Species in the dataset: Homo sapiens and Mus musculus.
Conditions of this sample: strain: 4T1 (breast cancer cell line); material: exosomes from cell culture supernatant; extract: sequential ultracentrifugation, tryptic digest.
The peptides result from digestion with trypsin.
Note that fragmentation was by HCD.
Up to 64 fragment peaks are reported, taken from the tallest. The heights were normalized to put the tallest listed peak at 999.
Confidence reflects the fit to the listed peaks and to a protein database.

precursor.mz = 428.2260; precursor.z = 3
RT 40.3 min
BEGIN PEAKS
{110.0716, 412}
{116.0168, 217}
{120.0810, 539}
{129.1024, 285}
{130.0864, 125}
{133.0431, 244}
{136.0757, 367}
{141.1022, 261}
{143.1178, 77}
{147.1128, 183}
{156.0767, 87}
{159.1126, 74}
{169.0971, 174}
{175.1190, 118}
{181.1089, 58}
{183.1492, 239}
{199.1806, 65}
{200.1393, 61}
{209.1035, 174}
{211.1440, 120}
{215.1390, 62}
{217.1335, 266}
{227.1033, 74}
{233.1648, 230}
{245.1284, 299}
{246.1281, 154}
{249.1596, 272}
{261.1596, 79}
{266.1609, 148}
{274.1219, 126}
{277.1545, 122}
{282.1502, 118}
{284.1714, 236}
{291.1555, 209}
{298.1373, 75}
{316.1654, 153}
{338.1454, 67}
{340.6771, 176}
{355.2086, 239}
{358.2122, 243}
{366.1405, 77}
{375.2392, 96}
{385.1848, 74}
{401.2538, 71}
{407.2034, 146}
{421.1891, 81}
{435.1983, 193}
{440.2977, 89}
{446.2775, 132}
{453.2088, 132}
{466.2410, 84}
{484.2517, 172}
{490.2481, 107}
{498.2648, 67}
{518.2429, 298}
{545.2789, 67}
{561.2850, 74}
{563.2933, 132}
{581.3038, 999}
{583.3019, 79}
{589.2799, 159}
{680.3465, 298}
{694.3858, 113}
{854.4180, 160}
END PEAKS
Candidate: APFLC[Carbamidomethyl]LPEAHK (99%)
Molecular formula: C59H91N15O15S; Monoisotopic mass: 1281.6540 Da; Precursor error: +1.7 ppm; Explained intensity: 72%; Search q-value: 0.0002; Protein match: Endoglin (Eng, Q63961); Position in protein: 180-190; Organism: Mus musculus; Precursor neutral mass: 1281.656 Da
Annotated peaks:
- 110.0716: Imm-H
- 120.0810: Imm-F
- 129.1024: y1-H2O
- 130.0864: y1-NH3
- 133.0431: Imm-C(cam)
- 141.1022: a2
- 147.1128: y1
- 169.0971: b2
- 181.1089: int(AH-CO)
- 183.1492: int(LP-CO)
- 209.1035: int(AH)
- 211.1440: int(LP)
- 217.1335: int(PF-CO)
- 227.1033: int(PE)
- 233.1648: int(FL-CO)
- 245.1284: int(PF)
- 246.1281: int(LC[Carbamidomethyl]-CO)
- 261.1596: int(FL)
- 266.1609: y2-H2O
- 274.1219: int(LC[Carbamidomethyl])
- 282.1502: y5-H2O++
- 284.1714: y2
- 291.1555: y5++
- 298.1373: int(PEA)
- 316.1654: b3
- 338.1454: int(EAH)
- 355.2086: y3
- 358.2122: int(PFL)
- 421.1891: int(FLC[Carbamidomethyl])
- 435.1983: int(PEAH)
- 466.2410: y4-H2O
- 484.2517: y4
- 518.2429: int(PFLC[Carbamidomethyl])
- 561.2850: a5
- 563.2933: y5-H2O
- 581.3038: y5
- 589.2799: b5
- 694.3858: y6
- 854.4180: y7